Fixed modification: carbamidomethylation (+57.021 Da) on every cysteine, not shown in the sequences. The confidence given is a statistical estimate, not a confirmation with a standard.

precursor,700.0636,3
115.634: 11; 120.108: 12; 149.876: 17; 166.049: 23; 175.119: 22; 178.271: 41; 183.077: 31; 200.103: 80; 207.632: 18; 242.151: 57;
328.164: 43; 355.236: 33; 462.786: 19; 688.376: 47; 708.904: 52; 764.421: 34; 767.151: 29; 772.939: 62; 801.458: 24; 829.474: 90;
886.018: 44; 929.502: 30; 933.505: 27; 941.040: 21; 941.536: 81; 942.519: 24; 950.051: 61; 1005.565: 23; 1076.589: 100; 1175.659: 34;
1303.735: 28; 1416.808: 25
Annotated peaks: {"y1": 175.12, "b2-NH3": 183.08, "b2": 200.10, "QL internal": 242.15, "b3": 328.16, "QLL internal": 355.24, "y5": 688.38, "y11++": 708.90, "y12-NH3++": 764.42, "y12++": 772.94, "y6": 801.46, "y13++": 829.47, "y14++": 886.02, "y7": 929.50, "y15-H2O++": 941.04, "y15-NH3++": 941.54, "y15++": 950.05, "b9-NH3": 1005.57, "y8": 1076.59, "y9": 1175.66, "y10": 1303.74, "y11": 1416.81}
Proposed peptide: AQQLLQLQVFQLQQEKR [99%]
Elemental formula: C93H156N28O27
Theoretical neutral mass: 2097.1695 Da
Intensity explained: 82%
Bonds covered: 12 of 16
Species: Homo sapiens
Observed mass: 2097.169 Da
Residues whose order the peaks leave open: A1-Q2, Q13-K16

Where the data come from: Sample from Homo sapiens. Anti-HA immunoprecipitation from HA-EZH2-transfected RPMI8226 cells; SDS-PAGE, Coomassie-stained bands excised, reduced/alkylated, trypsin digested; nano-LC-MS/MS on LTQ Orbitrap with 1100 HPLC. Sample conditions: strain: RPMI8226; material: myeloma cell line immunoprecipitate; genotype: transfected with HA-EZH2 plasmid; treatment: anti-HA immunoprecipitation (bait HA-EZH2); extract: anti-HA immunoprecipitate, SDS-PAGE gel band, trypsin digest. Proteins were proteolysed with trypsin. Fragmentation: HCD; instrument: LTQ Orbitrap.